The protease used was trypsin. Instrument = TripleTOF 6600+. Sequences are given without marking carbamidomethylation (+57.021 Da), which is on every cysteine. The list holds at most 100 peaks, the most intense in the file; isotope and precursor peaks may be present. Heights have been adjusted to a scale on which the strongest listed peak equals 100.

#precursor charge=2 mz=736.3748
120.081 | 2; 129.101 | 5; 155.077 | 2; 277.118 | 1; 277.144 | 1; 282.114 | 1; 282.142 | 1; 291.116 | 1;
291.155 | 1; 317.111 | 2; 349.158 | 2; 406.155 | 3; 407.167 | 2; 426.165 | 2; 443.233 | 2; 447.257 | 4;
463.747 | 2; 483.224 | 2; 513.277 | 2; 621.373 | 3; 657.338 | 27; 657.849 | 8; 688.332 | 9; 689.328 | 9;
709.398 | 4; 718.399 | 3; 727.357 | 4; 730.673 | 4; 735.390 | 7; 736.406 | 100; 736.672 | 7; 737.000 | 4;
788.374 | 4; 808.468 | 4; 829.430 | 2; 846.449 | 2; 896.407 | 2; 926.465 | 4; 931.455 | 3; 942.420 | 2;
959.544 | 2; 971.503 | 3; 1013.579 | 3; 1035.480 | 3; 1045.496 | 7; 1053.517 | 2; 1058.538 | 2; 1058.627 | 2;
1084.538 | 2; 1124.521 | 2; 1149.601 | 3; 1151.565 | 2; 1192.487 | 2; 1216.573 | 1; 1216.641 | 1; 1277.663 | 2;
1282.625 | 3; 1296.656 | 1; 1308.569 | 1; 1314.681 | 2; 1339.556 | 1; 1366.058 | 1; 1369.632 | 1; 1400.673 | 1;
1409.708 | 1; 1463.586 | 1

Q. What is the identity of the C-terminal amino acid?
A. It is lysine (K).

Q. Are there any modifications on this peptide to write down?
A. Negative.

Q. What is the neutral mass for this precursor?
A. Evaluating 2 × (m/z − 1.00728) gives 1470.735 Da.

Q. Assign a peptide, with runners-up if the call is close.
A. GTPGTSYVVYSVNK (confident, 99%)

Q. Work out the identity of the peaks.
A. y4 447.257, y6 +VY 709.398, y7 +V 808.468, y8 +Y 971.503, y9 +S 1058.538, y11 +GT 1216.641, y12++ +P 657.338, y1-H2O 129.101, y12-NH3 1296.656, b6-H2O 483.224, precursor-H2O++ 727.357

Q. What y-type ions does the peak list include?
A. y4, y6, y7, y8, y9, y11 and y12.

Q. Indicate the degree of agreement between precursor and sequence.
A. The theoretical m/z is 736.3750, which gives an error of -0.3 ppm.